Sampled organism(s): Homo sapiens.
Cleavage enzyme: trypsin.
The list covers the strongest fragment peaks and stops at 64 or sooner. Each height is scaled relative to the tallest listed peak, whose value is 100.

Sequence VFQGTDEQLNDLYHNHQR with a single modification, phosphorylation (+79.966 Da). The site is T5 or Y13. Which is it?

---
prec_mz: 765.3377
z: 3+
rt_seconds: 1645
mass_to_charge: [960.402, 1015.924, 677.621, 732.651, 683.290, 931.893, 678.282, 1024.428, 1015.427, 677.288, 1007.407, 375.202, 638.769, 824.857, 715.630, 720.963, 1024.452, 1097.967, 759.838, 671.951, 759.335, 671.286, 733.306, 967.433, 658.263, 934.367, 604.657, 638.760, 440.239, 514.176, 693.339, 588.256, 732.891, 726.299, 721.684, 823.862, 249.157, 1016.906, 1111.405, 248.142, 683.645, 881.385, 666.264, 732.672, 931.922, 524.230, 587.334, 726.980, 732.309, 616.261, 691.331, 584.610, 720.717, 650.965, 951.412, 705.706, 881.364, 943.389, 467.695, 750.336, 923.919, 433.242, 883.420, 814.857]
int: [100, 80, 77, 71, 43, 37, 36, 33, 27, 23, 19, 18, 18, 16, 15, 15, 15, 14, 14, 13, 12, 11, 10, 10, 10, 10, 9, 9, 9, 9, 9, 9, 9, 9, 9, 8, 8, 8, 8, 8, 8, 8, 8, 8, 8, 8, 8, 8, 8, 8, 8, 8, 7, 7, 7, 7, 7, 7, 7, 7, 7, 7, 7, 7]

With the modification at Y13, the peptide reads VFQGTDEQLNDLY(ph)HNHQR. The ion evidence from y9^2+ at 638.769, y12^2+ at 823.862 and y6 at 934.367 matches a modified Y13 and not a modification on T5.

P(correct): 0.99
Labelled peaks: 440.239 (y3) | 691.331 (y5) | 934.367 (y6) | 467.695 (y6^2+) | 524.230 (y7^2+) | 638.769 (y9^2+) | 759.335 (y11^2+) | 823.862 (y12^2+) | 881.364 (y13^2+) | 931.893 (y14^2+) | 960.402 (y15^2+) | 1024.428 (y16^2+) | 683.290 (y16^3+) | 1097.967 (y17^2+) | 732.309 (y17^3+) | 375.202 (b3) | 750.336 (y11-H2O^2+) | 814.857 (y12-H2O^2+) | 951.412 (y15-H2O^2+) | 1015.427 (y16-H2O^2+) | 1015.924 (y16-NH3^2+) | 732.672 (prec-H3PO4^3+) | 759.838 (y11^2+ 13C)